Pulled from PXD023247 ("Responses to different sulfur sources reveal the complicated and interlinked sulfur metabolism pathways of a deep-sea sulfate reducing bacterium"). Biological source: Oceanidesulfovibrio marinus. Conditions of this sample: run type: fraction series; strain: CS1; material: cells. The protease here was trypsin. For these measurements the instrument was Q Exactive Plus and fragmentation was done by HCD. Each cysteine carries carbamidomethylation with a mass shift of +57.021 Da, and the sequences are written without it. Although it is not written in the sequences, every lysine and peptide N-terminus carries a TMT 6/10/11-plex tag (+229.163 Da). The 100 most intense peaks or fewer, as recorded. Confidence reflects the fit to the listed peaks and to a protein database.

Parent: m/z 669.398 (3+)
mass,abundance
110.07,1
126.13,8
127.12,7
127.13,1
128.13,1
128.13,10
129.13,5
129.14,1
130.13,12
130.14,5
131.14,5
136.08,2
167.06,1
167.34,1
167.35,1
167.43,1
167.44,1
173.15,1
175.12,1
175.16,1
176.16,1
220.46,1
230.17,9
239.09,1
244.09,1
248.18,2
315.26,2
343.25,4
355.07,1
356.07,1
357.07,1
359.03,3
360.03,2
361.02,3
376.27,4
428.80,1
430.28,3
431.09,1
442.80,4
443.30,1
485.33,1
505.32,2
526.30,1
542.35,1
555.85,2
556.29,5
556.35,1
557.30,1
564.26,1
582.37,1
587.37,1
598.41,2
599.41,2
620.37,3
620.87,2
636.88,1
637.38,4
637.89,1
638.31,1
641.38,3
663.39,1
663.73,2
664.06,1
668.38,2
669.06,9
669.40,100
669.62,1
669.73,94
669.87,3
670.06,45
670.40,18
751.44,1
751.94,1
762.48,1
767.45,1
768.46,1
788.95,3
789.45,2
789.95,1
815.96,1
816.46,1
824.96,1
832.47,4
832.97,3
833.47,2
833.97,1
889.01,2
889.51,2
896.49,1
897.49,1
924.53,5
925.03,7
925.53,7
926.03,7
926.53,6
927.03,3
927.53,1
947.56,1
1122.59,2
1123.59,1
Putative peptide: ISPKPEEVYEK (very high, 99%)
Mods: only the fixed ones
Elemental formula: C84[13C]12H155N16[15N]3O26
Calculated monoisotopic mass: 2005.1704 Da
Cleavages seen: 7 of 10
Precursor neutral mass: 2005.172 Da
Labelled peaks:
126.13  tag reporter
127.12  tag reporter
127.13  tag reporter
128.13  tag reporter
128.13  tag reporter
129.13  tag reporter
129.14  tag reporter
130.13  tag reporter
130.14  tag reporter
131.14  tag reporter
136.08  imm Y
230.17  intact tag
315.26  a1
343.25  b1
376.27  y1
430.28  b2
442.80  b4^2
443.30  b4^2+i
505.32  y2
526.30  y9^3
542.35  int(SPK)
555.85  b6^2
556.35  b6^2+i
620.37  b7^2
620.87  b7^2+i
663.39  prec-H2O^3
663.73  prec-H2O^3+i
664.06  prec-H2O^3+2i
669.40  prec^3
669.73  prec^3+i
670.06  prec^3+2i
670.40  prec^3+3i
751.44  b9^2
751.94  b9^2+i
767.45  y4
768.46  y4+i
788.95  y9^2
789.45  y9^2+i
789.95  y9^2+2i
815.96  b10^2
816.46  b10^2+i
832.47  y10^2
832.97  y10^2+i
833.47  y10^2+2i
833.97  y10^2+3i
896.49  y5
897.49  y5+i
1122.59  y7
1123.59  y7+i